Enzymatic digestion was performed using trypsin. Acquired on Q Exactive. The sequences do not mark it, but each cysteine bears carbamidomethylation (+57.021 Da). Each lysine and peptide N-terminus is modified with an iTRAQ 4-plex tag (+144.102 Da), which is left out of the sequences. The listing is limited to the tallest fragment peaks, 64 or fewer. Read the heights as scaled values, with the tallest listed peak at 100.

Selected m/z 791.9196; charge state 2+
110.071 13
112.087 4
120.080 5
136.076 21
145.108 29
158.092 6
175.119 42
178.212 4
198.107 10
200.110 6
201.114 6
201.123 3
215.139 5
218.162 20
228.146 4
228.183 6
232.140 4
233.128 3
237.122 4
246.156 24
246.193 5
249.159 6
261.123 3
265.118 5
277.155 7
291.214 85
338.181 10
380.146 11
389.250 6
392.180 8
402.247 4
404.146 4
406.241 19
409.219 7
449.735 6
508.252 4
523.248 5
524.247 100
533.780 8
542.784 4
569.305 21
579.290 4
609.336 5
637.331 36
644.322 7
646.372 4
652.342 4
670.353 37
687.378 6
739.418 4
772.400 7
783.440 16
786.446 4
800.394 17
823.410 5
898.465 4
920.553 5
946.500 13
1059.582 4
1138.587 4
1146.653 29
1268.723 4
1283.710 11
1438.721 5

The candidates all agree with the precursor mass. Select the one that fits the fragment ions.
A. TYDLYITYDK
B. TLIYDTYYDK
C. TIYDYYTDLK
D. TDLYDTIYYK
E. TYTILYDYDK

TYDLYITYDK (A). For the b and y ions, the match counts are 12 for A, 4 for B, 6 for C, 4 for D and 5 for E.

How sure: 90%
Ion assignments: {"Y immonium": 136.076, "tag ion": 145.108, "int IT": 215.139, "a1": 218.162, "int TY-CO": 237.122, "b1": 246.156, "int LY-CO": 249.159, "int TY": 265.118, "int LY": 277.155, "y1": 291.214, "int TYD": 380.146, "int YDL": 392.180, "y2": 406.241, "b2": 409.219, "b3": 524.247, "y3": 569.305, "y8-NH3^2+": 579.290, "a4": 609.336, "b4": 637.331, "y4-H2O": 652.342, "y4": 670.353, "a5": 772.400, "y5": 783.440, "b5": 800.394, "y6": 946.500, "y7": 1059.582}